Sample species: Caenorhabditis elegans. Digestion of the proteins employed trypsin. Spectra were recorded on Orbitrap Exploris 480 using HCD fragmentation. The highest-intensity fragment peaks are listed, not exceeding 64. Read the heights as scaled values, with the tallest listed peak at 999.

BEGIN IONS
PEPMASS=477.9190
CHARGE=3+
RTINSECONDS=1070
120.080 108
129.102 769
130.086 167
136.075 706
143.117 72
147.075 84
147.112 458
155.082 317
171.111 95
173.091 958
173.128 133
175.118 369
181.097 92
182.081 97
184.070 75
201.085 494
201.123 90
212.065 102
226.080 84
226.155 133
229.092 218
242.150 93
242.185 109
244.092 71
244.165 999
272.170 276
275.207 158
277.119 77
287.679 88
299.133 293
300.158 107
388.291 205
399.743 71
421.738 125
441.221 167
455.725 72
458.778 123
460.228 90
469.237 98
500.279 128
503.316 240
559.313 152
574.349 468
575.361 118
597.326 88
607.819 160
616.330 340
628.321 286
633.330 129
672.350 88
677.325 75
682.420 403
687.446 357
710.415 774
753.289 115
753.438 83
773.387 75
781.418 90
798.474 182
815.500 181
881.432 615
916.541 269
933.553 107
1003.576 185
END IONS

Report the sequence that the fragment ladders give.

The precursor has m/z 477.9190 and charge 3+, which gives a neutral mass of 1430.735 Da.

y ladder as read from the C-terminus, with water plus a proton (19.018) as the base:
y1 147.112: +128.094 = K
y2 275.207: +128.095 = K
y3 388.291: +113.084 = L/I
y4 503.316: +115.025 = D
y5 574.349: +71.033 = A
y6 687.446: +113.097 = L/I
y7 815.500: +128.054 = Q
y8 916.541: +101.041 = T
y9 1003.576: +87.035 = S
MH+ - last y ion: 428.17 = a gap of unknown composition

The steps fix [428.17]STQLADLKK, where a mass stands for residues that they leave open. Each L may be isoleucine.

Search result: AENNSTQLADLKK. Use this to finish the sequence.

Gap 428.17 -> AENN (428.166)
Its calculated mass is 1430.737 Da, and the precursor gives 1430.735.

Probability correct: 99%
Peak assignments:
- y1-H2O, 129.102
- y1-NH3, 130.086
- y1, 147.112
- a2, 173.091
- b2, 201.085
- y2, 275.207
- y5 2+, 287.679
- y3, 388.291
- y7-NH3 2+, 399.743
- y8 2+, 458.778
- y4, 503.316
- y10 2+, 559.313
- y5, 574.349
- y11-NH3 2+, 607.819
- y11 2+, 616.330
- y12-NH3 2+, 672.350
- y6, 687.446
- y7-NH3, 798.474
- y7, 815.500
- y8, 916.541
- y9, 1003.576